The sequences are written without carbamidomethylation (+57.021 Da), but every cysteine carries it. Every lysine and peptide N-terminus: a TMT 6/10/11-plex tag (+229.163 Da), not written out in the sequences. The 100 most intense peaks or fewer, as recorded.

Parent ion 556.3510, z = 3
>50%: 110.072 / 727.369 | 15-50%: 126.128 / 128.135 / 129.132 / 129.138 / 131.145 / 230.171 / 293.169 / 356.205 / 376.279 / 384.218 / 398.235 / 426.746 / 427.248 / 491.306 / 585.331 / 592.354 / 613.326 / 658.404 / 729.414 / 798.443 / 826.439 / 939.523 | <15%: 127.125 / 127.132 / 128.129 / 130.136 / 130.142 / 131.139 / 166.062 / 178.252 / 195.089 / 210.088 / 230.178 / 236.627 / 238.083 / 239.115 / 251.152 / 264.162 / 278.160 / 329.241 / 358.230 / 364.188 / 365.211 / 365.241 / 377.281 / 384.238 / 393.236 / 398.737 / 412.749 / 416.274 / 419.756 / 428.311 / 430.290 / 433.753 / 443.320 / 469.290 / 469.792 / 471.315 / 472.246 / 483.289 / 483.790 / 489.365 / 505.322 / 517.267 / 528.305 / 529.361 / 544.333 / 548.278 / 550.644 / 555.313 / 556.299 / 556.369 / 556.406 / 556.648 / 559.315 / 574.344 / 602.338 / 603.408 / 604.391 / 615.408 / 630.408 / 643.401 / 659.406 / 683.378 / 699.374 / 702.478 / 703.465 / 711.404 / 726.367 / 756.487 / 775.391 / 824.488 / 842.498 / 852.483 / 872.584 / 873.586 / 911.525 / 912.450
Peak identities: y1 (376.279), y2 (489.365), y3 (603.408), y4 (702.478), y6 (872.584), y7 2+ (505.322), b1 (329.241), b2 (428.311), b3 (529.361), b4 (658.404), b5 2+ (398.235), b6 (852.483), b6 2+ (426.746), b7 2+ (483.289), a4 (630.408), a6 (824.488), Imm-H (110.072), cleaved tag (230.171), reporter ion (126.128), reporter ion (127.125), reporter ion (127.132), reporter ion (128.129), reporter ion (128.135), reporter ion (129.132), reporter ion (129.138), reporter ion (130.136), reporter ion (130.142), reporter ion (131.139), reporter ion (131.145), y1 isotope (377.281), b5 2+ isotope (398.737), b6 2+ isotope (427.248), b7 2+ isotope (483.790), b4 isotope (659.406), y6 isotope (873.586)
Putative peptide: VVTEHGIVNLK 0.99
Molecular formula: C70[13C]8H133N17[15N]2O20; Precursor mass error: +7.7 ppm; Matched intensity: 42%; Organism: Desulfitobacterium hafniense; Measured neutral mass: 1666.031 Da; Cleavage: one end was not made by the enzyme

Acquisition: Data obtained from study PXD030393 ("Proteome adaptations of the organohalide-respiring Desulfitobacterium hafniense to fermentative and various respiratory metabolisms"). The sample comes from Desulfitobacterium hafniense DCB-2. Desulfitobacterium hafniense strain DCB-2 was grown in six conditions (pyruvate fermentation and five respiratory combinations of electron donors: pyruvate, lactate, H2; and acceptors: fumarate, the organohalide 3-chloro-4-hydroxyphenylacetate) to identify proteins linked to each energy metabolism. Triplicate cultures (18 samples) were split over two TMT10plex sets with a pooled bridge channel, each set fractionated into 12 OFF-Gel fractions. Conditions of this sample: strain: DCB-2; material: cells; extract: OFF-Gel peptide fraction; fraction: 09. The peptides come from proteins digested with trypsin. Data were collected with HCD fragmentation on Orbitrap Fusion Lumos.